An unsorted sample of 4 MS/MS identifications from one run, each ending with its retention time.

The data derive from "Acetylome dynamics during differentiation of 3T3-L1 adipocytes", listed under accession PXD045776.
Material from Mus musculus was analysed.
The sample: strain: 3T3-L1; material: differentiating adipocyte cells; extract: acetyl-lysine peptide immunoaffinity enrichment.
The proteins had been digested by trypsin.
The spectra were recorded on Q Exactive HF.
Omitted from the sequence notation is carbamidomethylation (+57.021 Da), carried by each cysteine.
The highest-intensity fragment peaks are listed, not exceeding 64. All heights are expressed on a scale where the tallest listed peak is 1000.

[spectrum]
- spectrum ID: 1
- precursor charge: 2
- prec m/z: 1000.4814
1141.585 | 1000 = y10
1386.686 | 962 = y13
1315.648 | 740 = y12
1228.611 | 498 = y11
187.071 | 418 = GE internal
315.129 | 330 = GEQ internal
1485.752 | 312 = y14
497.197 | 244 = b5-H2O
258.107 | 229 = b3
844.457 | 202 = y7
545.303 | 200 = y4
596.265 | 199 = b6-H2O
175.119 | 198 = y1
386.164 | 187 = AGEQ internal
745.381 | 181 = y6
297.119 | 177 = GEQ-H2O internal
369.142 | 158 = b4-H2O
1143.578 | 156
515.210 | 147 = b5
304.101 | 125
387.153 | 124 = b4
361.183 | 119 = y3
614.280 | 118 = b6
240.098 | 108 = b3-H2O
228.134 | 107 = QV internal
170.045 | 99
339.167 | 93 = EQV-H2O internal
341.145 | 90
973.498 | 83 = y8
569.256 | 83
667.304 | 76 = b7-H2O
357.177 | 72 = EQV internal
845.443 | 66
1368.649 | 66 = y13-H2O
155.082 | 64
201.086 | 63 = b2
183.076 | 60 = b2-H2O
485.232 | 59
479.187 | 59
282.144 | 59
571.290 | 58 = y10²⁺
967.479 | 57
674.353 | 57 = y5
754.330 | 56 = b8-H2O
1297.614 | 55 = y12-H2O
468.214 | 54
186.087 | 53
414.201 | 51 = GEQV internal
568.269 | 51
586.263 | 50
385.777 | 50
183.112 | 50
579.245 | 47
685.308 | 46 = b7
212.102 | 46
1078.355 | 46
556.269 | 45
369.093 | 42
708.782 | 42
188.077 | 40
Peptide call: EAGEQVASSPAEVAEK(+56.03)ADR 0.90
tR = 58.0 min

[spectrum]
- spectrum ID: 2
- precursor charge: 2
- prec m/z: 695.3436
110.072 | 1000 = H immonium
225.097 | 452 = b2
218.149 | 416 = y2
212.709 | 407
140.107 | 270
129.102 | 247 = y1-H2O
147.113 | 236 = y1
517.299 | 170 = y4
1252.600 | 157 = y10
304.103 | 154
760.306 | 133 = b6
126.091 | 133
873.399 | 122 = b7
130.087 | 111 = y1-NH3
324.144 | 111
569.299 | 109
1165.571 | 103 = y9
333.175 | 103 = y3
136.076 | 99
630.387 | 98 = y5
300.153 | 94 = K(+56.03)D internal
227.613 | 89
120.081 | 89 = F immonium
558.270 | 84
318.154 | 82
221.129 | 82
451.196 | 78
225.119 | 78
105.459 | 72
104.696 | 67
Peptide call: HSFCEVLK(+56.03)DAK 0.90
tR = 51.9 min

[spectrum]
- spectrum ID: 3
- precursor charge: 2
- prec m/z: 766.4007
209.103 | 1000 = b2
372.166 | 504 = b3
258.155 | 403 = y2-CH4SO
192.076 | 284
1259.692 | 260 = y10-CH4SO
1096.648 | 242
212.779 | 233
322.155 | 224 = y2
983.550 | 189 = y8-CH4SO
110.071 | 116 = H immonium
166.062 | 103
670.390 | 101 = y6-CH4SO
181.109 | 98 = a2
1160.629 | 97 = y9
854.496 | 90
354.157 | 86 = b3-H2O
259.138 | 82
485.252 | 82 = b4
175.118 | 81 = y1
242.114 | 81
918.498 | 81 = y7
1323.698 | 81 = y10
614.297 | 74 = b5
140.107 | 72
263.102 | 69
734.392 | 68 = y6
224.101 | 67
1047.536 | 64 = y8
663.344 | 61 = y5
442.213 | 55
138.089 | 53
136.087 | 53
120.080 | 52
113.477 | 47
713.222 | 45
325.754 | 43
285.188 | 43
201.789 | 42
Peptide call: AHYLEK(+56.03)ALLDM(+15.99)R 0.90
tR = 60.5 min

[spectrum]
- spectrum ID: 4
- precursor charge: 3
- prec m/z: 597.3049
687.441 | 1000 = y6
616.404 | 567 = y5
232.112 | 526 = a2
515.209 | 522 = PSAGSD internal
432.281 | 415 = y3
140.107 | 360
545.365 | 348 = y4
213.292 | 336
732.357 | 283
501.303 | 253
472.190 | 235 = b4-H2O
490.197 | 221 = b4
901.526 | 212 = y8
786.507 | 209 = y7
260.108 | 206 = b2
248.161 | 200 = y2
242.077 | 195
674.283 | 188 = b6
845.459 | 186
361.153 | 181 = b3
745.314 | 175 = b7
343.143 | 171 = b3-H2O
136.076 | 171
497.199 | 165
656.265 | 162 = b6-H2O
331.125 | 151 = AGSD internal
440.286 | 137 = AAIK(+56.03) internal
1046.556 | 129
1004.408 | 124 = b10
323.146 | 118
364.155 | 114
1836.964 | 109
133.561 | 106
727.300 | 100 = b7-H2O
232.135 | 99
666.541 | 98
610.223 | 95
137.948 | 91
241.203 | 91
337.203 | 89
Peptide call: CVTEPSAGSDVAAIK(+56.03)TK 0.90
tR = 56.0 min